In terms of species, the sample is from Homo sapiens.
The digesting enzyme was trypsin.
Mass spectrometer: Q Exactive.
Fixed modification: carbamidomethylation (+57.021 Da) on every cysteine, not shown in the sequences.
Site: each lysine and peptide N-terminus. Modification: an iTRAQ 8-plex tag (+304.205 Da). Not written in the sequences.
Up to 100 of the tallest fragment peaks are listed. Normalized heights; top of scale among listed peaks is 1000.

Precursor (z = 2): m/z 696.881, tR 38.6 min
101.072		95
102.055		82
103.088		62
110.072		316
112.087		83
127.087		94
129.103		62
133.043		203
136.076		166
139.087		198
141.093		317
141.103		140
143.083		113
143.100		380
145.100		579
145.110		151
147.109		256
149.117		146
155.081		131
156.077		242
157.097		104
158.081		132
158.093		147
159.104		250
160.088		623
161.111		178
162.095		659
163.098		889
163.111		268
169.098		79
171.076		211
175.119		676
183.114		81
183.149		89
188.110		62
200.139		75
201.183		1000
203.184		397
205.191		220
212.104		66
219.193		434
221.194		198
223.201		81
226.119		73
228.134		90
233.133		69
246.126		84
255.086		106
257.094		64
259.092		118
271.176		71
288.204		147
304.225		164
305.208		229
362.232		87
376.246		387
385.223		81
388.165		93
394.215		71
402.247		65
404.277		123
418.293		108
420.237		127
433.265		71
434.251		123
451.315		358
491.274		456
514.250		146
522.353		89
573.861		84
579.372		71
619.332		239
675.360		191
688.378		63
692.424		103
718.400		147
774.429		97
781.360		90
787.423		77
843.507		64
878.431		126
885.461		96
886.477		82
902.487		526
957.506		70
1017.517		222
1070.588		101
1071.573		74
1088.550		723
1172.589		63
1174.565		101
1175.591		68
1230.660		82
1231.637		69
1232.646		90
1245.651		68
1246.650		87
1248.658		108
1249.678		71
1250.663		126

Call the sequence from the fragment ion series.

The precursor at m/z 696.881 with charge 2+ has a neutral mass of 1391.747 Da.

y series (read from the C-terminus; start 19.018, water plus a proton):
y1 175.119: +156.101 = R
y2 288.204: +113.085 = L/I
y3 402.247: +114.043 = N
y5 675.360: +273.113 = a mass that would fit C(+57.02) + L/I, or S + W
y6 774.429: +99.069 = V
y7 902.487: +128.058 = Q
y8 1017.517: +115.030 = D
Last y -> MH+ (whole peptide): 375.24 = A with the terminal +304.21

b ladder, read from the N-terminal end, beginning with a proton (1.007):
b1 376.246: +375.239 = A with the terminal +304.21
b2 491.274: +115.028 = D
b3 619.332: +128.058 = Q
b4 718.400: +99.068 = V
b5 878.431: +160.031 = C(+57.02)

Across the two ladders, b 878.431 to the complement of y 402.247: 113.08 = L/I

The peptide assignment is ADQVCINLR, for which the calculated mass is 1391.750 Da. The mass differences alone cannot distinguish L from I.

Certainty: very high
Assigned peaks: 101.072 [Q immonium], 112.087 [R-17 immonium], 133.043 [C(cam) immonium], 158.093 [y1-17], 175.119 [y1], 271.176 [y2-17], 288.204 [y2], 376.246 [b1], 385.223 [y3-17], 388.165 [internal QVC], 402.247 [y3], 491.274 [b2], 619.332 [b3], 675.360 [y5], 688.378 [parent-17^2], 718.400 [b4], 774.429 [y6], 878.431 [b5], 885.461 [y7-17], 902.487 [y7], 1017.517 [y8], 1088.550 [b7-17]